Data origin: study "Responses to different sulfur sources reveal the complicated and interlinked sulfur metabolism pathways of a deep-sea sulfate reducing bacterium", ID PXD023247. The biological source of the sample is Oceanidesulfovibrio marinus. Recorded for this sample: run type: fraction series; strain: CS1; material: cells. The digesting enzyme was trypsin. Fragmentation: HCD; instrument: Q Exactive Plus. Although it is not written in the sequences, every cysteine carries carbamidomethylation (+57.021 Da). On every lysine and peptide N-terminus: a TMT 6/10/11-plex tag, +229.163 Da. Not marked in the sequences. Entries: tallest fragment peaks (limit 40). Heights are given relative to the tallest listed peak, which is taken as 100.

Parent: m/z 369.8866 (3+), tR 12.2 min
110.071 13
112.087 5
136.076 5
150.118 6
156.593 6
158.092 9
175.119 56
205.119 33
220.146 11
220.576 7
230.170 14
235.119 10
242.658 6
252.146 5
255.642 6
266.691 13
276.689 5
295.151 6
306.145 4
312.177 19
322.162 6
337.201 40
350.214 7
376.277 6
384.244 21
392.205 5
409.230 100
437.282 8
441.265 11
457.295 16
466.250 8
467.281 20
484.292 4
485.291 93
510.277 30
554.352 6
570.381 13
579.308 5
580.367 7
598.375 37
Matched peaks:
110.071,Imm-H
112.087,Imm-R-NH3
156.593,y2++
158.092,y1-NH3
175.119,y1
205.119,y3++
230.170,cleaved tag
235.119,int PH
255.642,y4++
295.151,y2-NH3
312.177,y2
384.244,b2
392.205,y3-NH3
409.230,y3
457.295,a3
467.281,b3-H2O
485.291,b3
510.277,y4
570.381,a4
580.367,b4-H2O
598.375,b4
Plausible peptides: {"PGTITPHR": 0.99}
PTMs: only the fixed ones
Calculated mass: 1106.6399 Da
Error: -1.8 ppm
Explained intensity: 76%
Bonds covered: 6 of 7
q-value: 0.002